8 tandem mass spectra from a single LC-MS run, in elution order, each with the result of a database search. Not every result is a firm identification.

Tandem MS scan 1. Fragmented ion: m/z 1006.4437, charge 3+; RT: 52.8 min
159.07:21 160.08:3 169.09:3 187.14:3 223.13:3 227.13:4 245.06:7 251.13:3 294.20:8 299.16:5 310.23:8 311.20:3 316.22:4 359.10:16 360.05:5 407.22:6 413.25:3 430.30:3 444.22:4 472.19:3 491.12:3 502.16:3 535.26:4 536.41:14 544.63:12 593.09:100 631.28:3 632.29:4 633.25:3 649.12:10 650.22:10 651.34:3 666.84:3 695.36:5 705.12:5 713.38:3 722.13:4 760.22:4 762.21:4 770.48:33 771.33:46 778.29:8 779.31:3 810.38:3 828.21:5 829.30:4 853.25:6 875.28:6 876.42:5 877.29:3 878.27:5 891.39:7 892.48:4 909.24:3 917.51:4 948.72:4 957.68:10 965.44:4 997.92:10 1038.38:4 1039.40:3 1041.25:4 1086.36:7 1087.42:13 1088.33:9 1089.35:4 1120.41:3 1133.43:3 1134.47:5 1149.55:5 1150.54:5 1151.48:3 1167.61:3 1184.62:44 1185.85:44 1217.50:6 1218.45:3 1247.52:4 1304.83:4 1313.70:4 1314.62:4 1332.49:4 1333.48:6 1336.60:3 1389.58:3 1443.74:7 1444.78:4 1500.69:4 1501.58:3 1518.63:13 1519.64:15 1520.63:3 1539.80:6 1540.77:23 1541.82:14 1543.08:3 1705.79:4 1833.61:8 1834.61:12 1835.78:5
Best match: [+57.0215]-KPEDWDEEMDGEWEPPVIQNPEYK
How sure: 35%
Other possibilities: K[+57.0215]PEDWDEEMDGEWEPPVIQNPEYK - 20%; KPED[+57.0215]WDEEMDGEWEPPVIQNPEYK - 10%; none of these - 35%
Annotated peaks (first sequence):
m/z 159.07: immonium W
m/z 310.23: y2
m/z 536.41: y4
m/z 544.63: y9^2+
m/z 593.09: y10^2+
m/z 632.29: y5-H2O
m/z 713.38: b5
m/z 778.29: y6
m/z 779.31: y6 M+1
m/z 810.38: b6-H2O
m/z 828.21: b6
m/z 891.39: y7
m/z 892.48: y7 M+1
m/z 917.51: b14^2+
m/z 1086.36: b8
m/z 1087.42: y9
m/z 1088.33: y9 M+1
m/z 1167.61: y10-NH3
m/z 1184.62: y10
m/z 1217.50: b9
m/z 1218.45: b9 M+1
m/z 1313.70: y11
m/z 1332.49: b10
m/z 1389.58: b11
m/z 1518.63: b12
m/z 1519.64: b12 M+1
m/z 1833.61: b14

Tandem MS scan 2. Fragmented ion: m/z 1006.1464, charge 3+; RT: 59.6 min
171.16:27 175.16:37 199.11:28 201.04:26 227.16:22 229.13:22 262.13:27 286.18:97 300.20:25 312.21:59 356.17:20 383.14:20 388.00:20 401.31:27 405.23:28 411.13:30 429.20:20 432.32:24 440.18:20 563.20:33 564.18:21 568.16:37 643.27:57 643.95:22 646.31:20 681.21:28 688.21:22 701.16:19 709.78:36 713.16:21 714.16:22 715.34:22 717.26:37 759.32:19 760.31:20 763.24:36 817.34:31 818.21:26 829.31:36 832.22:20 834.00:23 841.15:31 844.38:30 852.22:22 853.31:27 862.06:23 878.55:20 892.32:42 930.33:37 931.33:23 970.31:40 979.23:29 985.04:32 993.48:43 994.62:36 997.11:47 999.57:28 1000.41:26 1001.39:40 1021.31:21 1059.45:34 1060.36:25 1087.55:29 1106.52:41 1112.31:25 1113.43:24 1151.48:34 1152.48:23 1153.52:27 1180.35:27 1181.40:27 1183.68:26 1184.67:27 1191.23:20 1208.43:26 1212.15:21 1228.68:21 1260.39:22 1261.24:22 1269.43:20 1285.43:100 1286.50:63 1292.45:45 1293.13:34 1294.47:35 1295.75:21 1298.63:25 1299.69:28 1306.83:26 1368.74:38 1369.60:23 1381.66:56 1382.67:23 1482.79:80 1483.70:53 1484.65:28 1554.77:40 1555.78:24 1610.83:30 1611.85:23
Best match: GLDFPAIQHVINYDM[+15.9949]PEEIENYVHR picked at isotope +1
How sure: 75%
Other possibilities: GLDFPAIQHVIN[+0.9840]YDM[+15.9949]PEEIENYVHR - 10%; none of these - 15%
Annotated peaks (first sequence):
m/z 171.16: b2
m/z 175.16: y1
m/z 286.18: b3
m/z 312.21: y2
m/z 405.23: a4
m/z 411.13: y3
m/z 817.34: y6
m/z 862.06: y21^3+
m/z 930.33: y7
m/z 931.33: y7 M+1
m/z 979.23: b17^2+
m/z 1059.45: y8
m/z 1060.36: y8 M+1
m/z 1087.55: y17^2+
m/z 1151.48: y18^2+
m/z 1208.43: y19^2+
m/z 1292.45: y21^2+

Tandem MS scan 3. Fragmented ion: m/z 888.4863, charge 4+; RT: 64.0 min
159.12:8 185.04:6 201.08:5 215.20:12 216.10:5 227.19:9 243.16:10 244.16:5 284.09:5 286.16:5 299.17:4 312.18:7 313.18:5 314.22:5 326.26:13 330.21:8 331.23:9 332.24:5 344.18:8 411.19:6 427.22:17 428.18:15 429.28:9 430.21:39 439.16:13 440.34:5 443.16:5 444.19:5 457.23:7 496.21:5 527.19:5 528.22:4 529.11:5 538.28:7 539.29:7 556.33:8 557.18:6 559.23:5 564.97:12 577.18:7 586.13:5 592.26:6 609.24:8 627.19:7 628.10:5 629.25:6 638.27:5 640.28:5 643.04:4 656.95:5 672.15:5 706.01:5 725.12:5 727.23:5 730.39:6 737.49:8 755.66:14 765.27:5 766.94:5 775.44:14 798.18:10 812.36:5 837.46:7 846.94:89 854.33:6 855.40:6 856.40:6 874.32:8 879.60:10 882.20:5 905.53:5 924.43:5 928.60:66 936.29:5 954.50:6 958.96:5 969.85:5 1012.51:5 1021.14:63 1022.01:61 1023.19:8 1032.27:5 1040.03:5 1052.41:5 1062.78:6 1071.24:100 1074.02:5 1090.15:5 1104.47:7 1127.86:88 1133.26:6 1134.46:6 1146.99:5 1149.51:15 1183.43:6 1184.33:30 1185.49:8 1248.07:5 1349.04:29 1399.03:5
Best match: ELTIVAGAVSNQLLVWYPATALADN[+0.9840]KPVAPDRR picked at isotope +1
How sure: 90%
Molecular formula: C160H257N43O48
Calculated mass: 3548.8991 Da
Explained intensity: 49%
Bond coverage: 12 of 32
Annotated peaks:
m/z 159.12: immonium W
m/z 215.20: a2
m/z 243.16: b2
m/z 326.26: b3-H2O
m/z 331.23: y2
m/z 344.18: b3
m/z 439.16: b4-H2O
m/z 440.34: b4-H2O M+1
m/z 457.23: b4
m/z 556.33: b5
m/z 564.97: y16^3+
m/z 737.49: b8-H2O
m/z 846.94: y16^2+
m/z 928.60: y17^2+
m/z 1021.14: y18^2+
m/z 1071.24: y19^2+
m/z 1127.86: y20^2+
m/z 1184.33: y21^2+
m/z 1349.04: y24^2+

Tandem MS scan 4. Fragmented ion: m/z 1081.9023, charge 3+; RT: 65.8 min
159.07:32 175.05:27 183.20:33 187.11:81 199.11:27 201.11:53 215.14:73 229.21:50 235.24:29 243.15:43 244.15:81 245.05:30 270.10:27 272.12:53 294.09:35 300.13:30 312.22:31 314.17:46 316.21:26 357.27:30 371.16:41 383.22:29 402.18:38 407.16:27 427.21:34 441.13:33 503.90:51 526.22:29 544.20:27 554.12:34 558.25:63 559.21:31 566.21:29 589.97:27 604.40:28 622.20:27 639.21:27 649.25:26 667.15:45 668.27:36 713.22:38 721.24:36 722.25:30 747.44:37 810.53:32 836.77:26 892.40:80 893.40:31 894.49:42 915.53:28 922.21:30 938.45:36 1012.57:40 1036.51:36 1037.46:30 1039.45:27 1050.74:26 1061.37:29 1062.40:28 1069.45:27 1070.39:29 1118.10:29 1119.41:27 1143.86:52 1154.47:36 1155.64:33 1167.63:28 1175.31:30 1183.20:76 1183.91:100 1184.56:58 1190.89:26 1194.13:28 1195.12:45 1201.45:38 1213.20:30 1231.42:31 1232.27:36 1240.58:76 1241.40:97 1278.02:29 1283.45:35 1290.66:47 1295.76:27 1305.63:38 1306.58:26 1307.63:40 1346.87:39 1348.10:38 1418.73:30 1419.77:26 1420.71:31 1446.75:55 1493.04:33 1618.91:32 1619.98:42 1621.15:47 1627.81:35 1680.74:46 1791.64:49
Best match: TAMLTATSTQPLLPLSTEDKPS[+79.9663]LVPLSVPR
How sure: 25%
Other possibilities: TAMLTATSTQPLLPLS[+79.9663]TEDKPSLVPLSVPR - 10%; none of these - 65%
Annotated peaks (first sequence):
m/z 175.05: y1
m/z 272.12: y2
m/z 371.16: y3
m/z 639.21: y17^3+
m/z 1050.74: b20^2+
m/z 1119.41: y20^2+
m/z 1183.91: y21^2+
m/z 1278.02: y23^2+
m/z 1418.73: y13-H3PO4
m/z 1419.77: y13-H3PO4 M+1

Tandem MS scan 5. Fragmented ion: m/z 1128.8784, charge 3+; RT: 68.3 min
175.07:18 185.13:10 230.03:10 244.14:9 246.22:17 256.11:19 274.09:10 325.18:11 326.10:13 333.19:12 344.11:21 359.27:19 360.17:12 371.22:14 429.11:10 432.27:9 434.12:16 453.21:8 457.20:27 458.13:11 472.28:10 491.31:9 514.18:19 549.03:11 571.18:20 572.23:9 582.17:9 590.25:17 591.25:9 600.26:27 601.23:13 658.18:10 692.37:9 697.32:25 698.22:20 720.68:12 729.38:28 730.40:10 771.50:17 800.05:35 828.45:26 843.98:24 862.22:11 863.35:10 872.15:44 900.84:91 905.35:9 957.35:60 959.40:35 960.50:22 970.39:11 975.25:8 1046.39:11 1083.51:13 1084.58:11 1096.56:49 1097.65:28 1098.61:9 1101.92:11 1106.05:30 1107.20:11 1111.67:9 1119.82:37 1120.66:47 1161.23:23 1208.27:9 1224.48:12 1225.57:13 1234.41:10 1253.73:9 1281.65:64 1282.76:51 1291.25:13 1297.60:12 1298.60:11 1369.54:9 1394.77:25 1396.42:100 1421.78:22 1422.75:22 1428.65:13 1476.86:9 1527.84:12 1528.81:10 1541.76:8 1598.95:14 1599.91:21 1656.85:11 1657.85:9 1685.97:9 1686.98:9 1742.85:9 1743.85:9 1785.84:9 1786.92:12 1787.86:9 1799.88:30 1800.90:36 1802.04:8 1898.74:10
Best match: DSAC[+57.0215]C[+57.0215]PLLEQPN[+0.9840]IVHDLPAAVLSYC[+57.0215]QVWK
How sure: 55%
Other possibilities: DSAC[+57.0215]C[+57.0215]PLLEQPNIVHDLPAAVLSYC[+57.0215]QVWK picked at isotope +1 - 20%; DSAC[+57.0215]C[+57.0215]PLLEQ[+0.9840]PNIVHDLPAAVLSYC[+57.0215]QVWK - 10%; none of these - 15%
Annotated peaks (first sequence):
m/z 175.07: a2
m/z 185.13: b2-H2O
m/z 246.22: a3
m/z 256.11: b3-H2O
m/z 274.09: b3
m/z 333.19: y2
m/z 432.27: y3
m/z 434.12: b4
m/z 800.05: b14^2+
m/z 970.39: y7
m/z 1046.39: b9
m/z 1083.51: y8
m/z 1084.58: y8 M+1
m/z 1101.92: b20^2+
m/z 1106.05: y19^2+
m/z 1208.27: b22^2+
m/z 1253.73: y10
m/z 1291.25: y22^2+
m/z 1369.54: b12-NH3
m/z 1396.42: y24^2+
m/z 1421.78: y12
m/z 1422.75: y12 M+1
m/z 1786.92: y15
m/z 1787.86: y15 M+1

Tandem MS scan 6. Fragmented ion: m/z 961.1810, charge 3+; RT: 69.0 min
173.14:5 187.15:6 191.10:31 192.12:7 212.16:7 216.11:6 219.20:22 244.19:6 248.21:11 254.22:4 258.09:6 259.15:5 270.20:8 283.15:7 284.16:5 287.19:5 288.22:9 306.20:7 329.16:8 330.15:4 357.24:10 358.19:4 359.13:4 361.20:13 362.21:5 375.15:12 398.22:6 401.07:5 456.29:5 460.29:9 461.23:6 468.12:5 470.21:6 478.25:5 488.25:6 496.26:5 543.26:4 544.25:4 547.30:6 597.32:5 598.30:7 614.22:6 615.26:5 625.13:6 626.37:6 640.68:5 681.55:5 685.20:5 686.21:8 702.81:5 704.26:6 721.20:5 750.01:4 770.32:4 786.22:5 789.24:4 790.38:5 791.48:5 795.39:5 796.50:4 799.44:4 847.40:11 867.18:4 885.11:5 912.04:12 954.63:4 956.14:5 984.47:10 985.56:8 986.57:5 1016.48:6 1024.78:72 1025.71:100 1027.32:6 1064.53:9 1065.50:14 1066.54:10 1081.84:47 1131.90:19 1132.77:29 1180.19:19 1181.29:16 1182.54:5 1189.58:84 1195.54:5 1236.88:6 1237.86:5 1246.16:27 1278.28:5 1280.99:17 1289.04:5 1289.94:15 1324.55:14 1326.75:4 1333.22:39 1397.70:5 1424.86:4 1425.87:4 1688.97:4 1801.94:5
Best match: no confident match

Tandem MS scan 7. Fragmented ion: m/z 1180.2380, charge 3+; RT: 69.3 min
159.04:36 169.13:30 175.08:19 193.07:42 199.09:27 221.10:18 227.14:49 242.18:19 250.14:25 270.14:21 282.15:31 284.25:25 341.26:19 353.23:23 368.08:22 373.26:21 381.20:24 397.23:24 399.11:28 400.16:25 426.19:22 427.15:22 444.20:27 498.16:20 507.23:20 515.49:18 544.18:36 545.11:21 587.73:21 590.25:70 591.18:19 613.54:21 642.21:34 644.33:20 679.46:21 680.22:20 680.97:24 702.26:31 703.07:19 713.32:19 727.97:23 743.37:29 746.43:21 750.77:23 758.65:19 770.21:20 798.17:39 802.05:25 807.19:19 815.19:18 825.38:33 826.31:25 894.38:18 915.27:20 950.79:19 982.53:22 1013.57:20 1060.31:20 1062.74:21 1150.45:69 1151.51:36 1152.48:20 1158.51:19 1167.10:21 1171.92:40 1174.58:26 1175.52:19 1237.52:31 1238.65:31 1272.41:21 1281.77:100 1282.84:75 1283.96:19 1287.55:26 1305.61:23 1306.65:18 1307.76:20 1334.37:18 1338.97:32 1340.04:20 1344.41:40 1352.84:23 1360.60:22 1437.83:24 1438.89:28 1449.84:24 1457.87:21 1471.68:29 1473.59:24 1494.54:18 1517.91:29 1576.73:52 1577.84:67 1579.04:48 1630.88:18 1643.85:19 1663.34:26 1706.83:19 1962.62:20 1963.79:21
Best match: RSSQTGEWQNIAIMTEEPELSPAYLISEAMR picked at isotope +1
How sure: 99%
Molecular formula: C152H241N41O52S2
Calculated mass: 3536.6916 Da
Explained intensity: 20%
Bond coverage: 13 of 30
Annotated peaks:
m/z 159.04: immonium W
m/z 175.08: y1
m/z 587.73: b10^2+
m/z 644.33: b11^2+
m/z 746.43: b7
m/z 802.05: b14^2+
m/z 915.27: b8-NH3
m/z 982.53: y8
m/z 1060.31: b9
m/z 1150.45: y10
m/z 1151.51: y10 M+1
m/z 1174.58: b10
m/z 1175.52: b10 M+1
m/z 1237.52: y11
m/z 1287.55: b11
m/z 1360.60: b24^2+
m/z 1471.68: b13
m/z 1473.59: b26^2+
m/z 1576.73: y14

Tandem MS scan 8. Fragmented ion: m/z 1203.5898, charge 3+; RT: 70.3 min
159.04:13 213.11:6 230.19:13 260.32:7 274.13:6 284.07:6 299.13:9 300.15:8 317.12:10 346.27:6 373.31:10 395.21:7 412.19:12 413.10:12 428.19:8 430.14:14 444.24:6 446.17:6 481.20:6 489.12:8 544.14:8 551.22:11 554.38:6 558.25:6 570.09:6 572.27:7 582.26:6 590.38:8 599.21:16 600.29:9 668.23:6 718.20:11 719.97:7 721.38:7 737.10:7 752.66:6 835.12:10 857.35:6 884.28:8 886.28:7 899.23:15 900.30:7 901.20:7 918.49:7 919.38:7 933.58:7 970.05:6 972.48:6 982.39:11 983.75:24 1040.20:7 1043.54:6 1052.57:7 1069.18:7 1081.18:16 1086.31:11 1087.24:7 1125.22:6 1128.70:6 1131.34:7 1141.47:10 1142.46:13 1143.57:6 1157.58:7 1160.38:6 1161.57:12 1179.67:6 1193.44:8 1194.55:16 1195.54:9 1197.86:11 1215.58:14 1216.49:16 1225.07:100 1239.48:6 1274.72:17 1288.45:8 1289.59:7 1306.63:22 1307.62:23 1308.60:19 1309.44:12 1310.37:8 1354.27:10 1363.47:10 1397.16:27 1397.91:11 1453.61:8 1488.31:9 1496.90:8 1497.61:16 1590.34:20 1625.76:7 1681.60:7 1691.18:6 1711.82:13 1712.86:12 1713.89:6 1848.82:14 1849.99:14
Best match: unassigned

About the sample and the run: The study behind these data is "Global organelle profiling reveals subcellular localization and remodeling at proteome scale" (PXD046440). Species in the dataset: Homo sapiens and Human coronavirus OC43. Proteins were proteolysed with trypsin. Which instrument and fragmentation? Orbitrap Fusion Lumos and HCD. Fragment masses are of low resolution, good to about 0.5 m/z.